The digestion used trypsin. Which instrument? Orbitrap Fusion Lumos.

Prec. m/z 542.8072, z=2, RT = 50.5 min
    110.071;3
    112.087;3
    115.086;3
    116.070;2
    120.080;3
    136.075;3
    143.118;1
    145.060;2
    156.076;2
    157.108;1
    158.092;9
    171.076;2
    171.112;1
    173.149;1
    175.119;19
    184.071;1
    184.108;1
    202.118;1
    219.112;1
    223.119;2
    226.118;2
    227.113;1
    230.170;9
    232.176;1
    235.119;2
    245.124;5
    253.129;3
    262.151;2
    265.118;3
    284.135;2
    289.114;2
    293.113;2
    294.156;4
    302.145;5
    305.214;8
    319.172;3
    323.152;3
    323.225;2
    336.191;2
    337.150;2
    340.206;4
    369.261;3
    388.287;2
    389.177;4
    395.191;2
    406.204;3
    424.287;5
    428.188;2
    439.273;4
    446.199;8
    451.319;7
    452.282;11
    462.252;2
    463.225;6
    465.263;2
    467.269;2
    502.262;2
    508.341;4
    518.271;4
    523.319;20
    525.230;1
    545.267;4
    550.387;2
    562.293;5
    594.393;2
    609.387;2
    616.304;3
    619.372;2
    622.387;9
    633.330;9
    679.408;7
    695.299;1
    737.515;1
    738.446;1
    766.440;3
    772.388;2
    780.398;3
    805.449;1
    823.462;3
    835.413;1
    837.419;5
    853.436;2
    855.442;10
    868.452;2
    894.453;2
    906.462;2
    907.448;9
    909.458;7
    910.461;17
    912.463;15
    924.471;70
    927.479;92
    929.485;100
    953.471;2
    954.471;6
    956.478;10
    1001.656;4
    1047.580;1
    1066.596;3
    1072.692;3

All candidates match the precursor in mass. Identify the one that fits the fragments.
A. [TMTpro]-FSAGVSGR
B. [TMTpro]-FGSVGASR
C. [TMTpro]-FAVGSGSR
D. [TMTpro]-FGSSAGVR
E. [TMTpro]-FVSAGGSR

Option C.

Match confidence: 99%
What each peak is:
mz,ion
112.087,Imm-R-NH3
120.080,Imm-F
157.108,y(1)-H2O
158.092,y(1)-NH3
175.119,y(1)
245.124,y(2)-NH3
262.151,y(2)
289.114,int GSGS
302.145,y(3)-NH3
305.214,whole tag
319.172,y(3)
389.177,y(4)-NH3
406.204,y(4)
424.287,a(1)
446.199,y(5)-NH3
452.282,b(1)
463.225,y(5)
523.319,b(2)
545.267,y(6)-NH3
562.293,y(6)
594.393,a(3)
616.304,y(7)-NH3
622.387,b(3)
633.330,y(7)
679.408,b(4)
738.446,a(5)
766.440,b(5)
805.449,b(6)-H2O
823.462,b(6)